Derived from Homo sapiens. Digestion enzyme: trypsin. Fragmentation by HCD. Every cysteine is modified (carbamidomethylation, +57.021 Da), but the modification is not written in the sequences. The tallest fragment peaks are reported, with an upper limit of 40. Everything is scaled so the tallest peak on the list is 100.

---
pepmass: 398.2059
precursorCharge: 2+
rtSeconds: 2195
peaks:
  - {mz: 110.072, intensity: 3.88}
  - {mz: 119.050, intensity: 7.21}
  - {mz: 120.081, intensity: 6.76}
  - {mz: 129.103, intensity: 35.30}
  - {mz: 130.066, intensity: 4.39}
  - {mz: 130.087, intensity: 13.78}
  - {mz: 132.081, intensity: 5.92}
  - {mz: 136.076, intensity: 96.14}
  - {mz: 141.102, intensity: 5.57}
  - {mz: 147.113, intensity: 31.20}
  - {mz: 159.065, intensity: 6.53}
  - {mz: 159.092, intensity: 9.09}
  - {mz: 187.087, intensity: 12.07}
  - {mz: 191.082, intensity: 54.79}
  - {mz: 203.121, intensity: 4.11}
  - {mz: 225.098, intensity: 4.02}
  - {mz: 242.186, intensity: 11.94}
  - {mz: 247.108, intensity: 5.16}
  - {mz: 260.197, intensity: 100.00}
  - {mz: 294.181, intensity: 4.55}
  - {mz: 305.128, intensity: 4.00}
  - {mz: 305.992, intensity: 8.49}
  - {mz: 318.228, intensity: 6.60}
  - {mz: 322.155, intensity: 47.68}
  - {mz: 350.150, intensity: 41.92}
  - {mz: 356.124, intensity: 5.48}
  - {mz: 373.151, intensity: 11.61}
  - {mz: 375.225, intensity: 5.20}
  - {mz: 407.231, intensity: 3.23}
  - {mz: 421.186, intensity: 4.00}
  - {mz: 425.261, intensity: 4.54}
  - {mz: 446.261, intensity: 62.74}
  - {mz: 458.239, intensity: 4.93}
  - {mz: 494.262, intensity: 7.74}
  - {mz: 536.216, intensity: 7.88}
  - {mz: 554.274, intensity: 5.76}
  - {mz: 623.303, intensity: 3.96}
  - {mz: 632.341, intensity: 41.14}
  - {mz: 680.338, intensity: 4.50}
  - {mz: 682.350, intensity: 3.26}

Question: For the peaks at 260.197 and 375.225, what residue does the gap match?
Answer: Subtraction gives 115.028, which matches the residue mass of aspartate (D) (115.027).

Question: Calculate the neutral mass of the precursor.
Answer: 794.397 Da, i.e. (m/z − 1.00728) × 2.

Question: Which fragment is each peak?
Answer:
260.20,y2
136.08,immonium Y
446.26,y4
322.16,a2
350.15,b2
632.34,y5
129.10,y1-H2O
147.11,y1
130.09,y1-NH3
242.19,y2-H2O
373.15,int WAD
159.09,immonium W
536.22,b4
375.23,y3
421.19,b3

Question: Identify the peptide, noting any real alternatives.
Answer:
* YWADIK (confidence 98%)

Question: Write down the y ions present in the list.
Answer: y1, y2, y3, y4 and y5.